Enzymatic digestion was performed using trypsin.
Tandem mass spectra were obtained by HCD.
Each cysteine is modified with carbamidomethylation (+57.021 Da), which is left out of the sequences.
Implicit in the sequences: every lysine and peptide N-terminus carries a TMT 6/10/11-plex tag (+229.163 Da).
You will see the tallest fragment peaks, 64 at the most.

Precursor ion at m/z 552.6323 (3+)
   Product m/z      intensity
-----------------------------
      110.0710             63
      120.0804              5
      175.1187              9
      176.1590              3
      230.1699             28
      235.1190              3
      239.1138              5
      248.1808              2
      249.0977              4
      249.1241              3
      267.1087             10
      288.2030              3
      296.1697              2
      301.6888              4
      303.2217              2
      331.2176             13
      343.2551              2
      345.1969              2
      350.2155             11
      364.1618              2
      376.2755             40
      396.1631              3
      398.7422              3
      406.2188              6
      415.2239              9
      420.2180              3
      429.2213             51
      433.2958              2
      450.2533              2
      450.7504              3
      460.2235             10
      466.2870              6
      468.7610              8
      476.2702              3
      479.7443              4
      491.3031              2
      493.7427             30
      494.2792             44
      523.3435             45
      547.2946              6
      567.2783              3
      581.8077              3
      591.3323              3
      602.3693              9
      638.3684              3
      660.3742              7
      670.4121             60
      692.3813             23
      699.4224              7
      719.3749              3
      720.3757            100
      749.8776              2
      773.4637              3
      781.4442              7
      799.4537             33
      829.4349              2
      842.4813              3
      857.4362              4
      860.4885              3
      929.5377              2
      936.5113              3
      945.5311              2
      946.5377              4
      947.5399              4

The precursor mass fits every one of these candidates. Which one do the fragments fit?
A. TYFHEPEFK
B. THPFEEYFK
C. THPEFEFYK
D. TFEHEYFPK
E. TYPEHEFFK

Option E. Looking at matched b and y ions, we get 6 for A, 4 for B, 2 for C, 2 for D and 15 for E.

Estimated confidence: 0.99
What each peak is: {"110.0710": "imm. H", "120.0804": "imm. F", "230.1699": "whole tag", "239.1138": "int(EH-CO)", "249.0977": "int(EH-H2O)", "267.1087": "int(EH)", "303.2217": "a1", "331.2176": "b1", "364.1618": "int(PEH)", "376.2755": "y1", "420.2180": "b5-H2O(2+)", "429.2213": "b5(2+)", "466.2870": "a2", "468.7610": "y5(2+)", "476.2702": "b2-H2O", "493.7427": "b6(2+)", "494.2792": "b2", "523.3435": "y2", "567.2783": "b7(2+)", "581.8077": "y7(2+)", "591.3323": "b3", "670.4121": "y3", "692.3813": "a4", "720.3757": "b4", "781.4442": "y4-H2O", "799.4537": "y4", "829.4349": "a5", "857.4362": "b5", "936.5113": "y5"}